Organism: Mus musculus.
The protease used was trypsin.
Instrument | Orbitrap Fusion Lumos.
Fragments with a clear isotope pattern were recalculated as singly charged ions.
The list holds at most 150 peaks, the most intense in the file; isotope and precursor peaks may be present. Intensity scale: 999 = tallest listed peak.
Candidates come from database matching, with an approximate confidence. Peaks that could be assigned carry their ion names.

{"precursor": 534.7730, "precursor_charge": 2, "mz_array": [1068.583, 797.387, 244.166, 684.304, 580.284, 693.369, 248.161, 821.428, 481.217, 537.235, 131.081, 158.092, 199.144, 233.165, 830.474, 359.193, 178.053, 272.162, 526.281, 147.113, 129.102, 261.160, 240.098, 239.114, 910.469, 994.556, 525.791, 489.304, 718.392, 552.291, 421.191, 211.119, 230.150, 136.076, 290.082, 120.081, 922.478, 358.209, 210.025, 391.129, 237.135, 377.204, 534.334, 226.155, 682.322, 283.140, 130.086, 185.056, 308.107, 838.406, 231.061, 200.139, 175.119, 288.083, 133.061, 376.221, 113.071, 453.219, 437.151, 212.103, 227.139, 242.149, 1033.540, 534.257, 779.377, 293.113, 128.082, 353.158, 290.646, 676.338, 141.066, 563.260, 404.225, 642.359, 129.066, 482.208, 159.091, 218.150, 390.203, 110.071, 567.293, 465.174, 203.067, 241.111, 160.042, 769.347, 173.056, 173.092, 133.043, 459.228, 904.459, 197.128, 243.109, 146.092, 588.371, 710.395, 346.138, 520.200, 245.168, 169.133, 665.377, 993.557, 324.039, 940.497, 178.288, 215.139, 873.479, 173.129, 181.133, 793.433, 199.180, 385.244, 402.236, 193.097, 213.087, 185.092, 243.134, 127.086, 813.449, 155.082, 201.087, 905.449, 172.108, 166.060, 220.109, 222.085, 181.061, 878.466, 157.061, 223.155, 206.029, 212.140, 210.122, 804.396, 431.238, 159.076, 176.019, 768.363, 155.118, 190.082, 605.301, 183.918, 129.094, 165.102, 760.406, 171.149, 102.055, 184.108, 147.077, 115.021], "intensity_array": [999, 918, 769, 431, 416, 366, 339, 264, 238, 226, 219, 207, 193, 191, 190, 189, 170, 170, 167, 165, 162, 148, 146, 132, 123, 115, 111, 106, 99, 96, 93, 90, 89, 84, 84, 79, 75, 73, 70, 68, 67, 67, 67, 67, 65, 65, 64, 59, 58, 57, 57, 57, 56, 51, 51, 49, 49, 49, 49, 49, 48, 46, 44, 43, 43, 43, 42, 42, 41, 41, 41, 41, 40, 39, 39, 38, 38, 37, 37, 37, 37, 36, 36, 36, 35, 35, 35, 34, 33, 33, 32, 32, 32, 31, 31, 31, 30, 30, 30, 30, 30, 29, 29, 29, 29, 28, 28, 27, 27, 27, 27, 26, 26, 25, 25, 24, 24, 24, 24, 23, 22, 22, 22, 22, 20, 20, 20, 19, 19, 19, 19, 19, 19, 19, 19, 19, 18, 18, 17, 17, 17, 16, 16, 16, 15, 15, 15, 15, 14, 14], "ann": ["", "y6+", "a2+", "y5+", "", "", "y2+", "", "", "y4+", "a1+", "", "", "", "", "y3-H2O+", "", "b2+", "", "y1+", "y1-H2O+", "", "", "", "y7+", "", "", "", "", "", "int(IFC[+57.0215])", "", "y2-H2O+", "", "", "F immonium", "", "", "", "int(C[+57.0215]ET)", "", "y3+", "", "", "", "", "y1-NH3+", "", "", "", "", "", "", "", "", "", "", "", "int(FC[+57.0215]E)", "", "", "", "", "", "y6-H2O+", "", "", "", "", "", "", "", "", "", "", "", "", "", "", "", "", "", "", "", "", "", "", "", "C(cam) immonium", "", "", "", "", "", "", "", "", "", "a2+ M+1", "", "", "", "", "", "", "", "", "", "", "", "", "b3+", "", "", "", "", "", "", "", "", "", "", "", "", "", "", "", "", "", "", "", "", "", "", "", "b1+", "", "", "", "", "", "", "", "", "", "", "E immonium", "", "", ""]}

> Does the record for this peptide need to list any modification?
Yes, the peptide is modified: carbamidomethylation on the N-terminus and carbamidomethylation on C5.

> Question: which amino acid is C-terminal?
Residue: lysine (K).

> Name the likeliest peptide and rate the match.
* [+57.0215]-TIIFC[+57.0215]ETK (85%)

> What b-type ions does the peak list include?
b1, b2 and b3.